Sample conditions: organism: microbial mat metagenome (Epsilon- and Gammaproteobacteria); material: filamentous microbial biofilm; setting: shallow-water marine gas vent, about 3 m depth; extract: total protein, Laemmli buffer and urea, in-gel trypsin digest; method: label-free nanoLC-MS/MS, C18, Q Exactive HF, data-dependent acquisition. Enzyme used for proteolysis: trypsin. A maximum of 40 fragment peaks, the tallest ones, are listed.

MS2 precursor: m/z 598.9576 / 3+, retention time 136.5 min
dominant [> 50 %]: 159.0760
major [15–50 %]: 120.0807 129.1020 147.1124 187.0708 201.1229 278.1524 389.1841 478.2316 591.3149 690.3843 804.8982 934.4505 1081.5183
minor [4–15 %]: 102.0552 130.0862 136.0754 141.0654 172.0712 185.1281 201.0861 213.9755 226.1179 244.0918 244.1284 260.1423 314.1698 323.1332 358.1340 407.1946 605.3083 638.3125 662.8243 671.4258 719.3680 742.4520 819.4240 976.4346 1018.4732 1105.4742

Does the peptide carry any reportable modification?
No, nothing to report.

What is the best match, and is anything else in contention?
DAGNLDKFDEVIAEMK
Confidence: 0.99

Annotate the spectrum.
147.1124 = y1+ +K, 278.1524 = y2+ +M, 407.1946 = y3+ +E, 478.2316 = y4+ +A, 591.3149 = y5+ +I, 690.3843 = y6+ +V, 819.4240 = y7+ +E, 934.4505 = y8+ +D, 1081.5183 = y9+ +F, 605.3083 = y10++ +K, 662.8243 = y11++ +D, 719.3680 = y12++ +L, 804.8982 = y14++ +GN, 187.0708 = b2+ +DA, 244.0918 = b3+ +G, 358.1340 = b4+ +N, 976.4346 = b9+, 1105.4742 = b10+ +E, 129.1020 = y1-H2O+, 130.0862 = y1-NH3+, 260.1423 = y2-H2O+, 389.1841 = y3-H2O+, 159.0760 = a2+, 172.0712 = int(GN), 185.1281 = int(IA), 201.0861 = int(AE), 244.1284 = int(DK), 314.1698 = int(IAE), 102.0552 = imm. E, 120.0807 = imm. F

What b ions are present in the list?
b2, b3, b4, b9 and b10.

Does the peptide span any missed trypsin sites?
The sequence shows 1: after K7.

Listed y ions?
y1, y2, y3, y4, y5, y6, y7, y8, y9, y10, y11, y12 and y14.

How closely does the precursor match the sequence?
The error is +0.2 ppm, given a calculated m/z of 598.9575.